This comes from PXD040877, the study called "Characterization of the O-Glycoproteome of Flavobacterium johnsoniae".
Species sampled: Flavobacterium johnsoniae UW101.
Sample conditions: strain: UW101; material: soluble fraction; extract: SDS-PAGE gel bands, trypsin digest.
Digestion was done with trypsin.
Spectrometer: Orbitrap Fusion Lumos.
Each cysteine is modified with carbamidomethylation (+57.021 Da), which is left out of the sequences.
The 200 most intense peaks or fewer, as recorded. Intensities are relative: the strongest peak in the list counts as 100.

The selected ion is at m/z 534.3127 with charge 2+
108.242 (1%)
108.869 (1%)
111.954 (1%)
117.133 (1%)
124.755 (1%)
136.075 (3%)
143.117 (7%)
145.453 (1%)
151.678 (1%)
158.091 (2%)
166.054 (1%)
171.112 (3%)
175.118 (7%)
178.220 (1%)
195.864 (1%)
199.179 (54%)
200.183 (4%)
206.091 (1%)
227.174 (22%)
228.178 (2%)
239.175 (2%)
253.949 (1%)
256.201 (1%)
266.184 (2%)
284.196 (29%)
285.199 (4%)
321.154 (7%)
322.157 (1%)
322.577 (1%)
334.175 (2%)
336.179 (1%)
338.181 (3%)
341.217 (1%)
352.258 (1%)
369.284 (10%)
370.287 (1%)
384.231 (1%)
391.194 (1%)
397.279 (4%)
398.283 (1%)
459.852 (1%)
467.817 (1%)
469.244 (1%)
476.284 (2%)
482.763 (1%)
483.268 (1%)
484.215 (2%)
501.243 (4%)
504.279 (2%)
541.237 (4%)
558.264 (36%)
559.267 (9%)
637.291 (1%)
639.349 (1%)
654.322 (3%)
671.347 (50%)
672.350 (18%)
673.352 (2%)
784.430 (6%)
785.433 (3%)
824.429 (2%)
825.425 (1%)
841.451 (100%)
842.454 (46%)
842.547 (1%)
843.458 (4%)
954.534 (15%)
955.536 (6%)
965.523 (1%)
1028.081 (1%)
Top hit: LLGIIGYYR
Confidence: 0.99
Theoretical neutral mass: 1066.6175 Da | Error: -6.2 ppm | Intensity explained: 95% | Cleavages seen: 8 of 8 | Observed mass: 1066.611 Da
Ion assignments: 136.075 imm(Y) | 143.117 int. LG-CO | 158.091 y1-NH3 | 171.112 int. LG | 175.118 y1 | 199.179 a2 | 200.183 a2 isotope | 227.174 b2 | 228.178 b2 isotope | 256.201 a3 | 266.184 b3-H2O | 284.196 b3 | 285.199 b3 isotope | 321.154 y2-NH3 | 322.157 y2-NH3 isotope | 334.175 int. IGY | 336.179 y5(2+) | 338.181 y2 | 341.217 int. GIIG | 369.284 a4 | 370.287 a4 isotope | 397.279 b4 | 398.283 b4 isotope | 484.215 y3-NH3 | 501.243 y3 | 541.237 y4-NH3 | 558.264 y4 | 559.267 y4 isotope | 654.322 y5-NH3 | 671.347 y5 | 672.350 y5 isotope | 673.352 y5 2nd isotope | 784.430 y6 | 785.433 y6 isotope | 824.429 y7-NH3 | 825.425 y7-NH3 isotope | 841.451 y7 | 842.454 y7 isotope | 843.458 y7 2nd isotope | 954.534 y8 | 955.536 y8 isotope